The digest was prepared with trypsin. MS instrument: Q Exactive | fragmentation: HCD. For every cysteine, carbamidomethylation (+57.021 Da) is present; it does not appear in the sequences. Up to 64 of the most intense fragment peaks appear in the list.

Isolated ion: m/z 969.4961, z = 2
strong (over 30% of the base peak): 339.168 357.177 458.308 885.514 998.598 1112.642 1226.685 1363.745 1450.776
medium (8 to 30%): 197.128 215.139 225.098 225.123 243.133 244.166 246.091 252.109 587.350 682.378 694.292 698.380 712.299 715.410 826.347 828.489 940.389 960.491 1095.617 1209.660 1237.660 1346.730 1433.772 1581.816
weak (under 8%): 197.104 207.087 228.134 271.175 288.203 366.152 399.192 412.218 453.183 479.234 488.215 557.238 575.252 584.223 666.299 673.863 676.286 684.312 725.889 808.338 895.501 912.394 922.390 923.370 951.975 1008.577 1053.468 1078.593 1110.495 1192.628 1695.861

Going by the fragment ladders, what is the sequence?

Precursor m/z = 969.4961, charge = 2+, neutral mass = 1936.978 Da.

y series from the C-terminal end, starting value H2O + H+ (19.018):
y2 288.203: +269.185 = a gap that fits L/I + R (order open)
y4 458.308: +170.105 = a gap that fits A + V, or G + L/I (order open)
y5 587.350: +129.042 = E
y6 715.410: +128.060 = Q
y7 828.489: +113.079 = L/I
y8 885.514: +57.025 = G
y9 998.598: +113.084 = L/I
y10 1112.642: +114.044 = N
y11 1226.685: +114.043 = N
y12 1363.745: +137.060 = H
y13 1450.776: +87.031 = S
y14 1581.816: +131.040 = M
y15 1695.861: +114.045 = N
Mass difference, last y ion to MH+: 242.12 = a gap that fits E + L/I, or K + N (order open)

Here is the b series, read from the N-terminus and starting from a proton (1.007):
b2 243.133: +242.126 = a gap that fits E + L/I, or K + N (order open)
b3 357.177: +114.044 = N
b4 488.215: +131.038 = M
b5 575.252: +87.037 = S
b6 712.299: +137.047 = H
b7 826.347: +114.048 = N
b8 940.389: +114.042 = N
b9 1053.468: +113.079 = L/I
b10 1110.495: +57.027 = G

These singly charged ions give only part of the sequence: <gap 242.126>NMSHNNLGLQE<gap 170.105><gap 269.185>. I and L are not distinguished.

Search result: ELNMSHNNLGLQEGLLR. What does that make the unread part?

Gap 242.126 -> EL (242.127)
Gap 170.105 -> GL (170.106)
Gap 269.185 -> LR (269.185)
The whole peptide comes to 1936.979 Da, against 1936.978 measured.

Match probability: 99%
Annotation: y(2) (288.203) | y(4) (458.308) | y(5) (587.350) | y(6) (715.410) | y(7) (828.489) | y(8) (885.514) | y(9) (998.598) | y(10) (1112.642) | y(11) (1226.685) | y(12) (1363.745) | y(12)^2 (682.378) | y(13) (1450.776) | y(13)^2 (725.889) | y(14) (1581.816) | y(15) (1695.861) | b(2) (243.133) | b(3) (357.177) | b(4) (488.215) | b(5) (575.252) | b(6) (712.299) | b(7) (826.347) | b(8) (940.389) | b(9) (1053.468) | b(10) (1110.495) | y(2)-NH3 (271.175) | y(6)-NH3 (698.380) | y(10)-NH3 (1095.617) | y(11)-NH3 (1209.660) | y(12)-NH3 (1346.730) | y(12)-NH3^2 (673.863) | b(2)-H2O (225.123) | b(3)-H2O (339.168) | b(5)-H2O (557.238) | b(6)-H2O (694.292) | b(7)-H2O (808.338) | b(8)-H2O (922.390) | b(8)-NH3 (923.370) | a(2) (215.139) | a(6) (684.312) | a(8) (912.394) | precursor-H2O^2 (960.491) | int. SH-CO (197.104) | int. SH-H2O (207.087) | int. SH (225.098) | int. LN (228.134) | int. NM (246.091) | int. HN (252.109) | int. HNN (366.152) | int. SHNN (453.183) | int. HNNL (479.234)